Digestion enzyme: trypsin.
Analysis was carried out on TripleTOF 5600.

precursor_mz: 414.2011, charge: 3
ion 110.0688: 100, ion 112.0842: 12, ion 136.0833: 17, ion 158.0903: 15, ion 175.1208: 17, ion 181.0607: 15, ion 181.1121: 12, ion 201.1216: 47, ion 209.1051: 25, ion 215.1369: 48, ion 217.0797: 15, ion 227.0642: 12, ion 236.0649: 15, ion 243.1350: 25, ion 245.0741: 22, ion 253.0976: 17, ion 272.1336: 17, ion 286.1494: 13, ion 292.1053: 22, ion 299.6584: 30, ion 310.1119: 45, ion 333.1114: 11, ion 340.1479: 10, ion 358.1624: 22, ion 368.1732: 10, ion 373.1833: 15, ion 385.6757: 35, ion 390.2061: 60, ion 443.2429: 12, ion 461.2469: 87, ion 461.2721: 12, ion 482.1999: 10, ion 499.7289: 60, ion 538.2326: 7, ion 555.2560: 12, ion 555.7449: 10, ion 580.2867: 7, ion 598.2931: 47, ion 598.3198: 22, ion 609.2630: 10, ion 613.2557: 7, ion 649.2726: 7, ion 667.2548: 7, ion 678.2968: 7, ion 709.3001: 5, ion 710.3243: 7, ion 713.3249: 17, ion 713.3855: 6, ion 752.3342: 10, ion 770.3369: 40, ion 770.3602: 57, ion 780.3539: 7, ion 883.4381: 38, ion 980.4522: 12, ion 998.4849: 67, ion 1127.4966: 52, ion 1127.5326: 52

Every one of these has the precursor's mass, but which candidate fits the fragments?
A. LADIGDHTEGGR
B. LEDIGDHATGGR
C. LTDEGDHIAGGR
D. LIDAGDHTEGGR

B

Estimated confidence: 99%
Peak assignments: 175.1208 y1 +R, 390.2061 y4 +TGG, 461.2469 y5 +A, 299.6584 y6 2+ +H, 713.3249 y7 +D, 770.3602 y8 +G, 385.6757 y8 2+, 883.4381 y9 +I, 998.4849 y10 +D, 499.7289 y10 2+, 1127.4966 y11 +E, 243.1350 b2 +LE, 358.1624 b3 +D, 780.3539 b7, 158.0903 y1-NH3, 272.1336 y3-NH3, 373.1833 y4-NH3, 443.2429 y5-H2O, 580.2867 y6-H2O, 752.3342 y8-H2O, 980.4522 y10-H2O, 555.2560 y11-H2O 2+, 555.7449 y11-NH3 2+, 340.1479 b3-H2O, 215.1369 a2, 209.1051 internal HA, 110.0688 Imm-H